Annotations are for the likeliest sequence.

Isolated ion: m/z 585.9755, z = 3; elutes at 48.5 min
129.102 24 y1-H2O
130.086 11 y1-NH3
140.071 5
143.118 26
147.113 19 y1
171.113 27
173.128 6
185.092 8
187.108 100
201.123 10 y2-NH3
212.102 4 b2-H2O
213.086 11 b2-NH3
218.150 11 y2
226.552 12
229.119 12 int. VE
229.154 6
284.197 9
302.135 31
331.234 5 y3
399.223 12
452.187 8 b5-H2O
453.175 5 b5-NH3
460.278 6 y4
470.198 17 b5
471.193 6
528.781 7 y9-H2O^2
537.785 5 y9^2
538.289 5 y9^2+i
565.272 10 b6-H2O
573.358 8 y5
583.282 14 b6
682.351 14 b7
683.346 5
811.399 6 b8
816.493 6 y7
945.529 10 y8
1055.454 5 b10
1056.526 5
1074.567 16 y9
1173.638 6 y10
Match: QTGNS(-18.01)LVEEDKIELAK
Conf.: about even
Other contenders: QT(-18.01)GNSLVEEDKIELAK - less likely
The site of the modification is ambiguous.
Neutral mass: 1754.905 Da

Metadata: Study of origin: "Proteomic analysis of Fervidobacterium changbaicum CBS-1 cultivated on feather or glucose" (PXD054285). Sample origin: Fervidobacterium changbaicum. Conditions of this sample: strain: CBS-1; genome: CP026721. Proteolysis: trypsin. The mass spectrometer used for acquisition was Orbitrap Exploris 480.